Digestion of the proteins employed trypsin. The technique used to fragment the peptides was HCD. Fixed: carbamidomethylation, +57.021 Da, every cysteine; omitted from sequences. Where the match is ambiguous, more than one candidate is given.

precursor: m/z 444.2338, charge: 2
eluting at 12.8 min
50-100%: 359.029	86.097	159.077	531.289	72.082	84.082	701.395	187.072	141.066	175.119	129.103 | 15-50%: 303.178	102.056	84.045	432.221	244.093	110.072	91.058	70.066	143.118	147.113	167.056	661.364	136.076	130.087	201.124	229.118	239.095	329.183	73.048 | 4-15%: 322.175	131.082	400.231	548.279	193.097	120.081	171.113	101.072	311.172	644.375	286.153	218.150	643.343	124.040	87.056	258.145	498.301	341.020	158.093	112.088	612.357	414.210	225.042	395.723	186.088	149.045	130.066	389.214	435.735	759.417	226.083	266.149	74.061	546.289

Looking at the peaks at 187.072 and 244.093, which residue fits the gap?
Spacing 57.021 -> glycine (G), residue mass 57.021.

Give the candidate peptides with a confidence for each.
GEGLVEQR, very high, 99%

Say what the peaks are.
| m/z | ion |
|---|---|
| 175.119 | y1 +R |
| 303.178 | y2 +Q |
| 432.221 | y3 +E |
| 531.289 | y4 +V |
| 266.149 | y4 2+ |
| 644.375 | y5 +L |
| 701.395 | y6 +G |
| 187.072 | b2 +GE |
| 244.093 | b3 +G |
| 158.093 | y1-NH3 |
| 286.153 | y2-NH3 |
| 414.210 | y3-H2O |
| 226.083 | b3-H2O |
| 159.077 | a2 |
| 143.118 | internal-GL-CO |
| 171.113 | internal-GL |
| 201.124 | internal-VE-CO |
| 229.118 | internal-VE |
| 72.082 | imm. V |
| 84.045 | imm. E-H2O |
| 86.097 | imm. L/I |
| 101.072 | imm. Q |
| 102.056 | imm. E |
| 112.088 | imm. R-NH3 |